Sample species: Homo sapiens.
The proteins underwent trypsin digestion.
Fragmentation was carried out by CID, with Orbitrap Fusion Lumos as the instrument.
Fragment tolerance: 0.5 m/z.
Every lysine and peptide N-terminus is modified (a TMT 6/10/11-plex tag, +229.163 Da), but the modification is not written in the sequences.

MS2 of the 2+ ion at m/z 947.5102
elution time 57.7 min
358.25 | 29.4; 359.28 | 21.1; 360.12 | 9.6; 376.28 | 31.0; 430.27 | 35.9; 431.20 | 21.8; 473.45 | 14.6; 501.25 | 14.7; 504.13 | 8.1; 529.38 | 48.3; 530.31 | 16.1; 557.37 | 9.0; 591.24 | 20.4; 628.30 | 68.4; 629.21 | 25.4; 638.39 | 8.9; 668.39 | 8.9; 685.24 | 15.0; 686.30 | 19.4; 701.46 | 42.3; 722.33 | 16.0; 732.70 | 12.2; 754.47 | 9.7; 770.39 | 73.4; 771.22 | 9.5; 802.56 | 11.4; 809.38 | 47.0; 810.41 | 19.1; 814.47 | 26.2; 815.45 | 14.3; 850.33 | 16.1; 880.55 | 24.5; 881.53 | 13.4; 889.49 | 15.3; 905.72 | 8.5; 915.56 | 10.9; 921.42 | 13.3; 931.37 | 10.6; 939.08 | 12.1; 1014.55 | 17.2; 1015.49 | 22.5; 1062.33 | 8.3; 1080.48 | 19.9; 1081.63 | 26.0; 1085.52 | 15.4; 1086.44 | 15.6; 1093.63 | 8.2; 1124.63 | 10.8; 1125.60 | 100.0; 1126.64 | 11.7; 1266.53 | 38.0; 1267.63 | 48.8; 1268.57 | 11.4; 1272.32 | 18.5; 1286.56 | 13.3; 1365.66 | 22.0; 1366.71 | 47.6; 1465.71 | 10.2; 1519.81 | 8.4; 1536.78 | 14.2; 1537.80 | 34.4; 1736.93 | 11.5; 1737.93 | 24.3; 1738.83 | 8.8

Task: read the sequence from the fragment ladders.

Precursor at m/z 947.5102 and 2+, hence neutral mass 1893.006 Da.

y ladder from the C-terminus, baseline water + proton = 19.018:
y1 376.28: +357.26 = K(+229.16)
y2 504.13: +127.85 = Q
y3 591.24: +87.11 = S
y4 722.33: +131.09 = M
y5 809.38: +87.05 = S
y6 880.55: +71.17 = A
y8 1080.48: +199.93 = a gap that fits A + E, or C + P, or L/I + S, or T + V (order open)
y9 1266.53: +186.05 = W
y10 1365.66: +99.13 = V
The gap from the last y ion to the whole peptide (MH+) is 528.35, which corresponds to a gap that fits L/I + W, after taking off the terminal +229.16 (order open)

b ladder, read from the N-terminal end, beginning with a proton (1.007):
b2 430.27: +429.26 = a gap that fits A + E, or C + P, or L/I + S, or T + V, after taking off the terminal +229.16 (order open)
b3 529.38: +99.11 = V
b4 628.30: +98.92 = V
b5 814.47: +186.17 = W
b7 1014.55: +200.08 = a gap that fits A + E, or C + P, or L/I + S, or T + V (order open)
b8 1085.52: +70.97 = A

So far the sequence reads (429.26 Da)VVW(200.08 Da)ASMSQK, with masses in place of the unread parts.

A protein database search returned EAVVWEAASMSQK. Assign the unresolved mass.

429.26 = (tmt)-EA (calculated 429.243)
200.08 = EA (calculated 200.080)
Calculated mass 1893.007 Da; observed 1893.006 Da.

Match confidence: 99%
Ions assigned: 376.28 (y_1), 504.13 (y_2), 591.24 (y_3), 722.33 (y_4), 809.38 (y_5), 880.55 (y_6), 1080.48 (y_8), 1266.53 (y_9), 1365.66 (y_10), 430.27 (b_2), 529.38 (b_3), 628.30 (b_4), 814.47 (b_5), 1014.55 (b_7), 1085.52 (b_8), 358.25 (y_1-H2O), 501.25 (a_3), 530.31 (b_3 iso1), 629.21 (b_4 iso1), 810.41 (y_5 iso1), 815.45 (b_5 iso1), 881.53 (y_6 iso1)